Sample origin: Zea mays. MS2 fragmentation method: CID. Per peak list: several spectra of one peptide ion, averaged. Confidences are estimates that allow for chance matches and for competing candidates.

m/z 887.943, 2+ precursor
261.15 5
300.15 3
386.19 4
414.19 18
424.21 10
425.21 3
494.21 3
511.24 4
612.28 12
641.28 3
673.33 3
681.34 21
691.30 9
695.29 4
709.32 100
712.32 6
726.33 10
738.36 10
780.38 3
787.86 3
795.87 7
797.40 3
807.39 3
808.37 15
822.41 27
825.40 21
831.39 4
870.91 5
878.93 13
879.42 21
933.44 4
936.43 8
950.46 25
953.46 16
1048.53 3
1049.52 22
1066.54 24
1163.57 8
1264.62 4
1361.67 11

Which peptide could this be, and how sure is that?
IADNPTNVQLPGMYNK
Probability correct: 99%
Next best: none found

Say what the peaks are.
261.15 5 y2
300.15 3 b3
386.19 4 a4
414.19 18 b4
424.21 10 y3
425.21 3 y3 iso1
494.21 3 b5-NH3
511.24 4 b5
612.28 12 b6
641.28 3 unassigned
673.33 3 unassigned
681.34 21 y12++
691.30 9 unassigned
695.29 4 unassigned
709.32 100 y6
712.32 6 unassigned
726.33 10 b7
738.36 10 y13++
780.38 3 unassigned
787.86 3 unassigned
795.87 7 y14++
797.40 3 a8
807.39 3 b8-H2O
808.37 15 b8-NH3
822.41 27 y7
825.40 21 b8
831.39 4 y15++
870.91 5 unassigned
878.93 13 p-H2O++
879.42 21 p-NH3++
933.44 4 y8-NH3
936.43 8 b9-NH3
950.46 25 y8
953.46 16 b9
1048.53 3 b10-H2O
1049.52 22 y9
1066.54 24 b10
1163.57 8 unassigned
1264.62 4 y11
1361.67 11 y12

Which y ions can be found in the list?
y2, y3, y6, y7, y8, y9, y11, y12, y13, y14 and y15.

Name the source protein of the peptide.
Ribulose bisphosphate carboxylase/oxygenase activase, chloroplastic (RCA1, Q9ZT00), residues 253 to 268.